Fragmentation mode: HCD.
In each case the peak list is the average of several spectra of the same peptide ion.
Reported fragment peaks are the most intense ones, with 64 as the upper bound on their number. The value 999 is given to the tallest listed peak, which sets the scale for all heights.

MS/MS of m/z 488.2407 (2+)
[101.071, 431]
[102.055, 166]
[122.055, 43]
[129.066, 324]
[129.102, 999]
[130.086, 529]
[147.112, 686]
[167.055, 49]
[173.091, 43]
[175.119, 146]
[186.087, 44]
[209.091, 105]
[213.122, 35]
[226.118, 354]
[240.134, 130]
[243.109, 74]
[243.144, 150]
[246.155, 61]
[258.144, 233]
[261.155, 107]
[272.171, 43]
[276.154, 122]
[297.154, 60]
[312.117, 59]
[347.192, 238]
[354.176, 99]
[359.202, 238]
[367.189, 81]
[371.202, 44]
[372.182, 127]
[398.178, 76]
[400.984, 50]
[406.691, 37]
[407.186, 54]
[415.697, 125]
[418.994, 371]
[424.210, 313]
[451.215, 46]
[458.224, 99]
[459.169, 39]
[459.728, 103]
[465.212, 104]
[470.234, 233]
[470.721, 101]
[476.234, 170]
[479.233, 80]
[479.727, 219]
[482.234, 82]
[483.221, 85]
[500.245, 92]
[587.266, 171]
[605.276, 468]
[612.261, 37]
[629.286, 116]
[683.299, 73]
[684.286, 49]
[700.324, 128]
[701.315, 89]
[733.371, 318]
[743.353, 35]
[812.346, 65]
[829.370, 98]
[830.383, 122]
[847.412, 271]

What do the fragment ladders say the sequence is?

Charge 2+ and m/z 488.2407 put the neutral mass of the precursor at 974.467 Da.

y ladder (C-terminus first), start = water + proton (19.018):
y1 147.112: +128.094 = K
y2 276.154: +129.042 = E
y3 347.192: +71.038 = A
y4 476.234: +129.042 = E
y5 605.276: +129.042 = E
y6 733.371: +128.095 = K
y7 847.412: +114.041 = N
Going from the last y ion to the whole peptide (MH+): 128.06 = maybe Q, or A + G; order not shown

b ladder as read from the N-terminus, with a proton (1.007) as the base:
b ion 129.066: +128.059 = maybe Q, or A + G; order not shown
b ion 243.109: +114.043 = N
b ion 371.202: +128.093 = K
b ion 500.245: +129.043 = E
b ion 629.286: +129.041 = E
b ion 700.324: +71.038 = A
b ion 829.370: +129.046 = E
Gap between the last b ion and the whole peptide (MH+, less water): 128.09 = K

Putting the steps together: <128.059>NKEEAEK. This is not a full sequence.

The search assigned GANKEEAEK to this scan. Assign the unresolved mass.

The gap of 128.059 is GA, calculated 128.059.
Peptide mass: 974.467 Da (calculated).

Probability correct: 99%
Ion assignments: y1 (147.112), y2 (276.154), y3 (347.192), y4 (476.234), y5 (605.276), y6 (733.371), y6^2 (367.189), y7 (847.412), y7^2 (424.210), y8^2 (459.728), b2 (129.066), b3 (243.109), b4 (371.202), b5 (500.245), b6 (629.286), b7 (700.324), b8 (829.370), y1-H2O (129.102), y1-NH3 (130.086), y2-H2O (258.144), y4-H2O (458.224), y5-H2O (587.266), y7-NH3 (830.383), y7-NH3^2 (415.697), y8-NH3^2 (451.215), b4-NH3 (354.176), b5-H2O (482.234), b5-NH3 (483.221), b6-NH3 (612.261), b7-NH3 (683.299), b8-NH3 (812.346), a2 (101.071), parent-H2O^2 (479.233), parent-NH3^2 (479.727), int AN (186.087), int NK (243.144), int NKE (372.182), int EEAE (459.169), imm. E (102.055)